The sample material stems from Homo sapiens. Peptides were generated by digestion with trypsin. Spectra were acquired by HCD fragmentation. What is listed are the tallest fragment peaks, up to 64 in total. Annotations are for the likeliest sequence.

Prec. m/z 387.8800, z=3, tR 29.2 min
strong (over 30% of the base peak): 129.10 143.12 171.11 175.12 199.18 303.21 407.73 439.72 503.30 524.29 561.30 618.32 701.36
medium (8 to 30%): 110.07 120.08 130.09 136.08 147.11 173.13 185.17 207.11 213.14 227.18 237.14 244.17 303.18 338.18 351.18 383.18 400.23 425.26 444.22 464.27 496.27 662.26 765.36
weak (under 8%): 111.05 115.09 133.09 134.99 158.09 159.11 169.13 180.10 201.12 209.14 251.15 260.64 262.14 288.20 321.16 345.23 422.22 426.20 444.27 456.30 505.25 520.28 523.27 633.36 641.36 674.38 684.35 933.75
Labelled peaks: {"143.12": "a2", "158.09": "y1-NH3", "171.11": "b2", "175.12": "y1", "303.21": "y2", "351.18": "y6-CH4SO²⁺", "383.18": "y6²⁺", "407.73": "y7-CH4SO²⁺", "439.72": "y7²⁺", "464.27": "y8-CH4SO²⁺", "496.27": "y8²⁺", "503.30": "y4", "618.32": "y5", "701.36": "y6-CH4SO", "765.36": "y6"}
Candidate: AVLLM[+15.9949]DAEKR (prob. 0.90)
Modified residues: oxidation on M5
Chemical formula: C49H88N14O16S
Mass error: -3.6 ppm
Share of listed intensity explained: 44%
Bond coverage: 7 of 9
Protein match: E3 ubiquitin-protein ligase NEDD4-like (NEDD4L, Q96PU5)
Position in protein: 886-895
Protein's organism: Homo sapiens
Order taken from the database: A1-V2, A7-E8